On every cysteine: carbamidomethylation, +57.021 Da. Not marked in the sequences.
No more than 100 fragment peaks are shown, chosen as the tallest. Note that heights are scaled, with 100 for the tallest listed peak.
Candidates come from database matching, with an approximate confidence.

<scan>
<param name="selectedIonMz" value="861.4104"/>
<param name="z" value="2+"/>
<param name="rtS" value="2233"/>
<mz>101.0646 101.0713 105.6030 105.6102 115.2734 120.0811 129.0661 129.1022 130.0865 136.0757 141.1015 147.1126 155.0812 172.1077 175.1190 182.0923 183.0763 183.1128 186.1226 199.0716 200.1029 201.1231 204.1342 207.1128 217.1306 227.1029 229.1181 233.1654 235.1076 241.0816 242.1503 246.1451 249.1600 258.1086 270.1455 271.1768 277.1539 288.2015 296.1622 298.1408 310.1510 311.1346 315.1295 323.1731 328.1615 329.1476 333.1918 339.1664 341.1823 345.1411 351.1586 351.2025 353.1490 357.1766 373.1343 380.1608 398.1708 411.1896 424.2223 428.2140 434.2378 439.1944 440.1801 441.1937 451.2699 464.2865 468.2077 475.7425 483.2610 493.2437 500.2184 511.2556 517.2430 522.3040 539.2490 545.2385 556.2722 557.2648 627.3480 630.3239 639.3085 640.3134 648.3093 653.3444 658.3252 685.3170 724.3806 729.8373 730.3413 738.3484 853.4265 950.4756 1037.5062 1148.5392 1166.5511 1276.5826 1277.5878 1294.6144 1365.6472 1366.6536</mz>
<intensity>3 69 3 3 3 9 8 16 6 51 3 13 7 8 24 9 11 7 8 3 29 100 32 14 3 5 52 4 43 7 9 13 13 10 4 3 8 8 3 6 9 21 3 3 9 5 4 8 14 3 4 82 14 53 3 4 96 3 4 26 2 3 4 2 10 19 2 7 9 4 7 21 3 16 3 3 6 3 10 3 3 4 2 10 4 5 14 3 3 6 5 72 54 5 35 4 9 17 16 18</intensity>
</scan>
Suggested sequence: DLQAQESPEAMAYLR (secure, 99%)
Mods: none | Calculated monoisotopic mass: 1720.8090 Da | Intensity explained: 63% | Protein match: Apolipoprotein B-100 (LOC106571178, A0A1S3M854) | Protein positions: 761-775 | Taxon: Salmo salar | Precursor neutral mass: 1720.806 Da
Matched peaks:
101.0713	imm(Q)
136.0757	imm(Y)
172.1077	int QA-CO
175.1190	y1+
200.1029	int QA
201.1231	a2+
207.1128	int AY-CO
227.1029	int PE
229.1181	b2+
235.1076	int AY
242.1503	int LQ
249.1600	int YL-CO
258.1086	int QE
271.1768	y2-NH3+
277.1539	int YL
288.2015	y2+
298.1408	int PEA
311.1346	int AQE-H2O
328.1615	int QAQ
329.1476	int AQE
339.1664	b3-H2O+
345.1411	int QES
357.1766	b3+
411.1896	b4-NH3+
428.2140	b4+
434.2378	y3-NH3+
451.2699	y3+
475.7425	y8++
500.2184	int PEAMA
522.3040	y4+
539.2490	b5-NH3+
556.2722	b5+
653.3444	y5+
685.3170	b6+
724.3806	y6+
738.3484	y13-H2O++
853.4265	y7+
950.4756	y8+
1037.5062	y9+
1148.5392	y10-H2O+
1166.5511	y10+
1277.5878	y11-NH3+
1294.6144	y11+
1365.6472	y12+
1366.6536	y12+ M+1

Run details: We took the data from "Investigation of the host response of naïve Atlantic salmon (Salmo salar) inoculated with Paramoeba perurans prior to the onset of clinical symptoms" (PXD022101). The biological source of the sample is Salmo salar. The sample: material: blood serum. enzyme=trypsin. Note that the data were acquired on Q Exactive with HCD fragmentation.